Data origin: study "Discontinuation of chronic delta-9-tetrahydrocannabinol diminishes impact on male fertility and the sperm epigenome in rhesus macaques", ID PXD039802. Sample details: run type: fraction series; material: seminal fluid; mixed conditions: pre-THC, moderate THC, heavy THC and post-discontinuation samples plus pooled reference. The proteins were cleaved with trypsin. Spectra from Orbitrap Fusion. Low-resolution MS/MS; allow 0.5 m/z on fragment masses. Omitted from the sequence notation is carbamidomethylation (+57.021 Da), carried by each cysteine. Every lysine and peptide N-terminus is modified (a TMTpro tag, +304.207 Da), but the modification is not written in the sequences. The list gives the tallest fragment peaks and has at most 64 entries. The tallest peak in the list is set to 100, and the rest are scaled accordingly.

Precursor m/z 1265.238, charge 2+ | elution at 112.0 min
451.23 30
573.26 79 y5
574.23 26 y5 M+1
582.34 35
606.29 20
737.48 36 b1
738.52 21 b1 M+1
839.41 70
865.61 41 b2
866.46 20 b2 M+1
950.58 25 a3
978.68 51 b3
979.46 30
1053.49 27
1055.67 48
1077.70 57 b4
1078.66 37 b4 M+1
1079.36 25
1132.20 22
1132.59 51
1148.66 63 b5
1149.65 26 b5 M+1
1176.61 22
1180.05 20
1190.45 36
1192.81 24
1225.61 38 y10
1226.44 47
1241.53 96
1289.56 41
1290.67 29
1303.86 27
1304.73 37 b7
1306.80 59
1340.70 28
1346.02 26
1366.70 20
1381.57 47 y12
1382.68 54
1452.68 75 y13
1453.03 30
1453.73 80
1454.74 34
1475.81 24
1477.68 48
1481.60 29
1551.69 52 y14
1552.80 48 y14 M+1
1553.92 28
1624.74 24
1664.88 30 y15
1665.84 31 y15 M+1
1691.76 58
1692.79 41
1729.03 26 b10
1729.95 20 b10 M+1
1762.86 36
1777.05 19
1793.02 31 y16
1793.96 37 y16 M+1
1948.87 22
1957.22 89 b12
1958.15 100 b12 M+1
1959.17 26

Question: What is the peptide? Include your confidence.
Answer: KQIVAGVNYFLDVELGR
P(correct): 99%

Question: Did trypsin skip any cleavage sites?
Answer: 1: after K1.

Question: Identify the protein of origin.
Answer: Cystatin-C (CST3, O19092), residues 80 to 96.